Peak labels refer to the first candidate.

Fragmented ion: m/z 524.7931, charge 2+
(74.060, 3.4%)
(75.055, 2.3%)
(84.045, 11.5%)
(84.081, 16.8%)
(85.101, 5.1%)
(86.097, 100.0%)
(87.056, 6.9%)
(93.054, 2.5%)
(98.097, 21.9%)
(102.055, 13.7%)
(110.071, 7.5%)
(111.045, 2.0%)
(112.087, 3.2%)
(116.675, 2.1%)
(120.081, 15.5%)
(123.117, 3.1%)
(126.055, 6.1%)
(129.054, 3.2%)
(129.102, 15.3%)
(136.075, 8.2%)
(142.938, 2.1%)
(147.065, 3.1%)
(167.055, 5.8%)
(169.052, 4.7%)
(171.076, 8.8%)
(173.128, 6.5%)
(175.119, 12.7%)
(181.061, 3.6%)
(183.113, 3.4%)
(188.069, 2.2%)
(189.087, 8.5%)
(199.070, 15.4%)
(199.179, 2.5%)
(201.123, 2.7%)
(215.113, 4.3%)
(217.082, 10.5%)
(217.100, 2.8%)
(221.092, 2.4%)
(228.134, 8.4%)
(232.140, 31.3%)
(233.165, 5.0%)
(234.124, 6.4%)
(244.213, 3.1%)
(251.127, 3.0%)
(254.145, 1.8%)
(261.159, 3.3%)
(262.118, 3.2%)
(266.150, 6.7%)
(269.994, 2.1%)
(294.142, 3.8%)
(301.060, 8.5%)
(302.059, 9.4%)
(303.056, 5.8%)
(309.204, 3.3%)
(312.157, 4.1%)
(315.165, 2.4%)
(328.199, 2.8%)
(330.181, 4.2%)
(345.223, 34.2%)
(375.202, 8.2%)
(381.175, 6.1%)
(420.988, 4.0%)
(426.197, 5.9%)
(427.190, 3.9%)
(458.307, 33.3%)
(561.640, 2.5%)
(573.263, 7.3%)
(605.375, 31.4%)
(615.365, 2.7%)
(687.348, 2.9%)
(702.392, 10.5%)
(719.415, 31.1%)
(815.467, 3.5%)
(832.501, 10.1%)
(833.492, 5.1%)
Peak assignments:
- 86.097: Imm-L/I
- 345.223: y3
- 458.307: y4
- 605.375: y5
- 232.140: y2
- 719.415: y6
- 120.081: Imm-F
- 199.070: b2-H2O
- 102.055: a1
- 175.119: y1
- 84.045: Imm-E-H2O
- 702.392: y6-NH3
- 217.082: b2
- 832.501: y7
- 189.087: a2
- 228.134: internal-LN
- 375.202: internal-LNF
- 573.263: b5-H2O
- 87.056: Imm-N
- 173.128: internal-SL-CO
- 234.124: internal-NF-CO
- 426.197: b4-H2O
- 233.165: internal-FL-CO
- 215.113: y2-NH3
- 312.157: b3-H2O
- 183.113: internal-SL-H2O
- 261.159: internal-FL
- 262.118: internal-NF
- 112.087: Imm-R-NH3
- 328.199: y3-NH3
- 201.123: internal-SL
- 315.165: internal-SLN
What it could be: {"ESLNFLIGR": 0.99}
Modified residues: none; Elemental formula: C47H77N13O14; Error: +0.3 ppm; Explained intensity: 67%; Cleavages seen: 7 of 8; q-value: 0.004; Observed mass: 1047.572 Da

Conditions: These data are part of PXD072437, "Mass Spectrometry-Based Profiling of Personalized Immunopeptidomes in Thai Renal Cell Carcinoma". Sample organism: Homo sapiens. Experimental condition: material: kidney tumour tissue; clinical group: renal cell carcinoma; extract: HLA class I immunopeptides (W6/32 immunoprecipitation); fraction: 5. The analysis was done without digesting the sample with a protease. The measurements were made on Q Exactive HF.